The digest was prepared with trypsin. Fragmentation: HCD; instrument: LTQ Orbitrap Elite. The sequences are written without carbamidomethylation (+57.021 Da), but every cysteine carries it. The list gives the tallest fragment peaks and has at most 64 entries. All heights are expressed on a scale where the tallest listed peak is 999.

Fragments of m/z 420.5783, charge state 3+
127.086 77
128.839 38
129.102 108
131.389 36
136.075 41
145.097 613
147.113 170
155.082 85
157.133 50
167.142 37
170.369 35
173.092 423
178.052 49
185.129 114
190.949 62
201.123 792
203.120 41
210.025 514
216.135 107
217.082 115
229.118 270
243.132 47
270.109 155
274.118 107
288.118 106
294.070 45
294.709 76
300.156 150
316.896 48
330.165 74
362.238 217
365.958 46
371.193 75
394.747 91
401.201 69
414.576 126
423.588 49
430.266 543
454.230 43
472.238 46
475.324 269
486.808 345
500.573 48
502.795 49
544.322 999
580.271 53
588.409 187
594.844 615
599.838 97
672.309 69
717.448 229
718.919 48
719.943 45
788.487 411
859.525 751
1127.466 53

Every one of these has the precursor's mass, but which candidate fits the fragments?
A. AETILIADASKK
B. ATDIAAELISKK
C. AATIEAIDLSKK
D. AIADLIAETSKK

Option B. Looking at matched b and y ions, we get 3 for A, 17 for B, 4 for C and 5 for D.

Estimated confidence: near certain
Ions assigned: 129.10 (y1-H2O); 145.10 (a2); 147.11 (y1); 155.08 (b2-H2O); 157.13 (int(IA-CO)); 173.09 (b2); 185.13 (int(IA)); 201.12 (int(IS)); 216.14 (int(SK)); 217.08 (int(TD)); 229.12 (int(DI)); 243.13 (int(EL)); 270.11 (b3-H2O); 288.12 (b3); 294.71 (y5^2); 300.16 (int(DIA)); 330.17 (int(TDI)); 362.24 (y3); 371.19 (int(DIAA)); 394.75 (y7^2); 401.20 (b4); 414.58 (p-H2O^3); 430.27 (y8^2); 454.23 (b5-H2O); 472.24 (b5); 475.32 (y4); 486.81 (y9^2); 544.32 (y10^2); 588.41 (y5); 594.84 (y11^2); 717.45 (y6); 788.49 (y7); 859.53 (y8)